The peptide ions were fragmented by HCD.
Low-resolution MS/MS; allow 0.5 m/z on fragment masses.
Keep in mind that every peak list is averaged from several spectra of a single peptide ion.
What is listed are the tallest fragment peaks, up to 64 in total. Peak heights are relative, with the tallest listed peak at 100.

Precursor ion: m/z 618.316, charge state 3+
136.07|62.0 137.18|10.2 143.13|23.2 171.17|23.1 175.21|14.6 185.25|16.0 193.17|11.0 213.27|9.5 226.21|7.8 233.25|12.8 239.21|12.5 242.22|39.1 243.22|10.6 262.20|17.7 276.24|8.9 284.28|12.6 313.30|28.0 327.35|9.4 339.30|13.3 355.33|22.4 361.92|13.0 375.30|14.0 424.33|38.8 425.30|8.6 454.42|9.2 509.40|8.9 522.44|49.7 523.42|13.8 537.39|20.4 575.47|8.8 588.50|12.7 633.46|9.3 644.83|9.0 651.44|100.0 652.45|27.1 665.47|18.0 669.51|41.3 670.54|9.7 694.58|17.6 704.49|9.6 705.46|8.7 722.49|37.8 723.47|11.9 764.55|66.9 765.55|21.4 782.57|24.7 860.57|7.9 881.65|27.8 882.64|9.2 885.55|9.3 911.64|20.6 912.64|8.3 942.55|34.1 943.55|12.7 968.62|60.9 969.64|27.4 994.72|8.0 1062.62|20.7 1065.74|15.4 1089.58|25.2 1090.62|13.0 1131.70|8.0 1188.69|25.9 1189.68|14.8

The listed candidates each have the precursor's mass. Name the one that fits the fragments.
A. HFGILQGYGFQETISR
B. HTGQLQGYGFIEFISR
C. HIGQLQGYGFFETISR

B fits best. b and y ions that find a matching peak: 6 for A, 19 for B and 6 for C.

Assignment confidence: very strong, 99%
Interpreted peaks: 136.07 (imm Y); 175.21 (y1); 239.21 (b2); 262.20 (y2); 361.92 (b7++); 375.30 (y3); 424.33 (b4); 425.30 (b4 M+1); 509.40 (a5); 522.44 (y4); 523.42 (y4 M+1); 537.39 (b5); 633.46 (y5-H2O); 651.44 (y5); 652.45 (y5 M+1); 665.47 (b6); 704.49 (b7-H2O); 722.49 (b7); 723.47 (b7 M+1); 764.55 (y6); 765.55 (y6 M+1); 885.55 (b8); 911.64 (y7); 912.64 (y7 M+1); 942.55 (b9); 943.55 (b9 M+1); 968.62 (y8); 969.64 (y8 M+1); 1089.58 (b10); 1090.62 (b10 M+1); 1131.70 (y9); 1188.69 (y10); 1189.68 (y10 M+1)